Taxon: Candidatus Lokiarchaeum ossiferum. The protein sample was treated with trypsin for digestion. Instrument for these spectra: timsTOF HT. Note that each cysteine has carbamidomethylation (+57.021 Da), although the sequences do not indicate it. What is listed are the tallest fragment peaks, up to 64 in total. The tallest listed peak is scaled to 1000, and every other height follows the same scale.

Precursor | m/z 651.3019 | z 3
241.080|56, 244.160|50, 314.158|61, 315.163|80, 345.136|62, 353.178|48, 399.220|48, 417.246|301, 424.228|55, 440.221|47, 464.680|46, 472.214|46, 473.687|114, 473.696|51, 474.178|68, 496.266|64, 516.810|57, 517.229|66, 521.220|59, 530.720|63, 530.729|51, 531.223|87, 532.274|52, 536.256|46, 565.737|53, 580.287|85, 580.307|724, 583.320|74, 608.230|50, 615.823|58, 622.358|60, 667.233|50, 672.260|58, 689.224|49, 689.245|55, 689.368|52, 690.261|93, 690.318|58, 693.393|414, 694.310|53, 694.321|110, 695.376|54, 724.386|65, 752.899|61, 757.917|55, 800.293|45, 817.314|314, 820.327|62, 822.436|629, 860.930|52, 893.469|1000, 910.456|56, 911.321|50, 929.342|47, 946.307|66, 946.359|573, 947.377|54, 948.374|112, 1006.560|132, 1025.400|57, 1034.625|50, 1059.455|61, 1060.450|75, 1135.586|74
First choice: NGDCELQELAEIYEIR - 99%
Chemical formula: C82H130N22O31S
Error: -7.9 ppm
Share of listed intensity explained: 60%
Protein: NAD(P)H-quinone oxidoreductase subunit I, chloroplastic (NEF87_001209, A0ABY6HR14)
Location: 106-121
Taxon: Candidatus Lokiarchaeum
Order taken from the database: N1-L6, E14-R16
Assigned peaks:
m/z 893.47: y7
m/z 580.31: y4
m/z 822.44: y6
m/z 946.36: b8
m/z 693.39: y5
m/z 817.31: b7
m/z 417.25: y3
m/z 1006.56: y8
m/z 531.22: internal CELQ
m/z 1060.45: b9 M+1
m/z 1135.59: y9
m/z 1059.46: b9
m/z 689.25: b6
m/z 929.34: b8-NH3
m/z 800.29: b7-NH3